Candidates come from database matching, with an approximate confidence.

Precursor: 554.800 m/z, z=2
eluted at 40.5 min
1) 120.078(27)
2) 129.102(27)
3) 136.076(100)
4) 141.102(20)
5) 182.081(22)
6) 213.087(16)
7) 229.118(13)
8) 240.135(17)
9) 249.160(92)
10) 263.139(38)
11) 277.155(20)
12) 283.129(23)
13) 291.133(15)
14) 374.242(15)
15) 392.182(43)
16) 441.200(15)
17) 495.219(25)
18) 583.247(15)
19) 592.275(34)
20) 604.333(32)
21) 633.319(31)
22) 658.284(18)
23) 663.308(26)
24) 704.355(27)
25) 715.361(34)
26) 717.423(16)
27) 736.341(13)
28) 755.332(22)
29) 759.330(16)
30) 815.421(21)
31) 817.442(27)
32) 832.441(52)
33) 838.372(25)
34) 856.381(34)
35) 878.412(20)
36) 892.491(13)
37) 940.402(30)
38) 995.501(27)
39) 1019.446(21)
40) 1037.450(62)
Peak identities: {"374.242": "y3", "604.333": "y5", "717.423": "y6", "832.441": "y7", "995.501": "y8", "277.155": "b2", "392.182": "b3", "229.118": "y2-NH3", "815.421": "y7-NH3", "249.160": "a2", "136.076": "immonium Y"}
Call: LYDLTEKQV (0.99)
Elemental formula: C50H81N11O17 | Calculated mass: 1107.5812 Da | Bond coverage: 5 of 8 | Species: Homo sapiens | Observed mass: 1107.585 Da

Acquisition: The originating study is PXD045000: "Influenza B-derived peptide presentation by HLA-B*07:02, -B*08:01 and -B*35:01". In terms of species, the sample is from Homo sapiens. Was there a digestion step? No, the peptides were measured without protease treatment. Instrument = Q Exactive.